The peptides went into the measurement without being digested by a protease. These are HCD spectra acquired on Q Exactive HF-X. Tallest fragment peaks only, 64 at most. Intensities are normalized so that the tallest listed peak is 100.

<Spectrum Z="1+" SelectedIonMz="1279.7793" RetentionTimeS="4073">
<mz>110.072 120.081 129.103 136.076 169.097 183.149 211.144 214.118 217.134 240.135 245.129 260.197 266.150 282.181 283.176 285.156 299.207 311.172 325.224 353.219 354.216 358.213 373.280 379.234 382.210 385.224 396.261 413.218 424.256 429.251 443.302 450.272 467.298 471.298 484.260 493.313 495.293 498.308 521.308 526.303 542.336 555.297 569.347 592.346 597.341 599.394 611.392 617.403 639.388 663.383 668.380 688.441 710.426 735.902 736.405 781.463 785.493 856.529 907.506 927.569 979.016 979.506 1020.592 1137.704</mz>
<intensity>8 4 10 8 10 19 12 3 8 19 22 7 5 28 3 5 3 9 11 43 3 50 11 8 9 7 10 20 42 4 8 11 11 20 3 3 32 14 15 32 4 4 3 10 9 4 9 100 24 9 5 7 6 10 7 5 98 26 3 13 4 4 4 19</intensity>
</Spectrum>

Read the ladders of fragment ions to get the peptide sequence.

The precursor is at m/z 1279.7793, its charge is 1+, and its neutral mass is 1278.772 Da.

y series | from C-terminus | start H2O + H+ (19.018):
y2 260.197: +241.179 = tentatively K + L/I, order unknown
y3 373.280: +113.083 = L/I
y5 617.403: +244.123 = tentatively F + P, or L/I + M, order unknown
y6 688.441: +71.038 = A
y7 785.493: +97.052 = P
y8 856.529: +71.036 = A
y9 927.569: +71.040 = A
y11 1137.704: +210.135 = tentatively L/I + P, order unknown
Remaining mass between the last y ion and MH+: 142.08 = perhaps A + A

b ladder (N-terminus first), start = proton (1.007):
b(n) 240.135: +239.128 = residues left unassigned
b(n) 353.219: +113.084 = L/I
b(n) 424.256: +71.037 = A
b(n) 495.293: +71.037 = A
b(n) 592.346: +97.053 = P
b(n) 663.383: +71.037 = A
b(n) 907.506: +244.123 = tentatively F + P, or L/I + M, order unknown
b(n) 1020.592: +113.086 = L/I
MH+ minus water minus the last b ion: 241.18 = tentatively K + L/I, order unknown

From b 240.135, y 1137.704 and the neutral mass: 97.05 = P

These singly charged ions give only part of the sequence: (142.08 Da)PLAAPA(244.123 Da)L(241.179 Da). Leu and Ile weigh the same, so both are written L.

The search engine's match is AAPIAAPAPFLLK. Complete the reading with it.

AA accounts for the 142.08 gap (calc. 142.074).
PF accounts for the 244.123 gap (calc. 244.121).
LK accounts for the 241.179 gap (calc. 241.179).
Peptide mass: 1278.770 Da (calculated).

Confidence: confident
Matched peaks:
260.197 y(2)
373.280 y(3)
617.403 y(5)
688.441 y(6)
785.493 y(7)
856.529 y(8)
927.569 y(9)
1137.704 y(11)
240.135 b(3)
353.219 b(4)
424.256 b(5)
495.293 b(6)
592.346 b(7)
663.383 b(8)
907.506 b(10)
1020.592 b(11)
129.103 y(1)-18
325.224 a(4)
396.261 a(5)
467.298 a(6)
169.097 int(AP)
183.149 int(PI-28)
211.144 int(PI)
217.134 int(PF-28)
245.129 int(PF)
266.150 int(PAP)
282.181 int(API)
311.172 int(AAPA)
358.213 int(PFL)
413.218 int(PAPF)
429.251 int(APFL)
450.272 int(PIAAP)
471.298 int(PFLL)
521.308 int(PIAAPA)
526.303 int(PAPFL)
639.388 int(PAPFLL)
120.081 immonium F